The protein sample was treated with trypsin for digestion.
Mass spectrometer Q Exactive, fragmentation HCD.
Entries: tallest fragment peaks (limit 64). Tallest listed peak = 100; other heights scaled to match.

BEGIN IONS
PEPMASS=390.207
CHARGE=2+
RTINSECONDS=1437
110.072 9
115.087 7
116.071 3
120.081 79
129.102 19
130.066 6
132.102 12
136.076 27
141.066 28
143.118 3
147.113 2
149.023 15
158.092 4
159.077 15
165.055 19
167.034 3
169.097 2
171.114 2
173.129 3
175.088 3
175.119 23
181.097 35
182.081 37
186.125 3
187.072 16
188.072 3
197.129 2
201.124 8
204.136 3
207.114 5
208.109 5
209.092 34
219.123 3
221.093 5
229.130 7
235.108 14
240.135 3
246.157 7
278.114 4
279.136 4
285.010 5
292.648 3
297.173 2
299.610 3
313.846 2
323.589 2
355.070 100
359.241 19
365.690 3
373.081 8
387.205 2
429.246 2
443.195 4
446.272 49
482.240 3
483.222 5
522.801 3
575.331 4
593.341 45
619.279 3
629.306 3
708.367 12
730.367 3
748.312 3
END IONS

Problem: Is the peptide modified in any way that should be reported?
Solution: No.

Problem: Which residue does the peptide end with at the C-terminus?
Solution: Arginine, symbol R.

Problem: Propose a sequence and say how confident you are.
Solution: ADFSLAR
Reliability: 99%

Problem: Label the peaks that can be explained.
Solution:
120.08  imm F
158.09  y1-NH3
159.08  a2
175.12  y1
187.07  b2
229.13  y2-NH3
246.16  y2
297.17  y5++
359.24  y3
429.25  y4-NH3
446.27  y4
575.33  y5-H2O
593.34  y5
708.37  y6

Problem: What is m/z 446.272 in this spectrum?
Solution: m/z 446.272 = y4; the last 4 residues (SLAR), charge 1+.